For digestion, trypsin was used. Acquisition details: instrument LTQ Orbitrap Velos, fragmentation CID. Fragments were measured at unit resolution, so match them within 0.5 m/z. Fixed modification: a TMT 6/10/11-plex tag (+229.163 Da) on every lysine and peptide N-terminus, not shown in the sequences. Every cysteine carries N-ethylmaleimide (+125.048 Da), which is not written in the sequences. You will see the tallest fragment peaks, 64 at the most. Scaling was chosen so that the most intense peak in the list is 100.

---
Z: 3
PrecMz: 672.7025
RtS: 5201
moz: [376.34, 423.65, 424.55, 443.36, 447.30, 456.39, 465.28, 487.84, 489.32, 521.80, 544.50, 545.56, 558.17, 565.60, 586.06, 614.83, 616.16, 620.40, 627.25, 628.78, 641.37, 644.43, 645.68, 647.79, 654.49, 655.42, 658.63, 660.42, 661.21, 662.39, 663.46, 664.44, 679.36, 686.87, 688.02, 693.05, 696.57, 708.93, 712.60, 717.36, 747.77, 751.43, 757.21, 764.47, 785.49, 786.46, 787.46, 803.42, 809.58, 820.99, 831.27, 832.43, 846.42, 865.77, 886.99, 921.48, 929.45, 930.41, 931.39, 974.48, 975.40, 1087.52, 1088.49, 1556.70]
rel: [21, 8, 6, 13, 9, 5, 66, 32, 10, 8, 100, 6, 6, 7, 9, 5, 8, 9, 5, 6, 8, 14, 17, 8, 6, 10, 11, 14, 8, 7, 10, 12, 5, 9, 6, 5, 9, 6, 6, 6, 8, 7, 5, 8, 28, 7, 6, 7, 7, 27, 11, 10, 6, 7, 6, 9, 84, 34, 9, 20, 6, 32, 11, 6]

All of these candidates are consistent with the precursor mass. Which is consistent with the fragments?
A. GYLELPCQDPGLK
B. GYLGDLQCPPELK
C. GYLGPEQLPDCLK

The peptide is GYLGPEQLPDCLK (C). For the b and y ions, the match counts are 7 for A, 5 for B and 13 for C.

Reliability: 99%
Peak assignments:
y1 376.34
b6 2+ 423.65
y5 2+ 465.28
b7 2+ 487.84
y2 489.32
y6 2+ 521.80
b8 2+ 544.50
y7 2+ 586.06
b4 620.40
b11 2+ 764.47
b12 2+ 820.99
y4 832.43
b6 846.42
y5 929.45
y5 isotope 930.41
b7 974.48
b7 isotope 975.40
b8 1087.52
b8 isotope 1088.49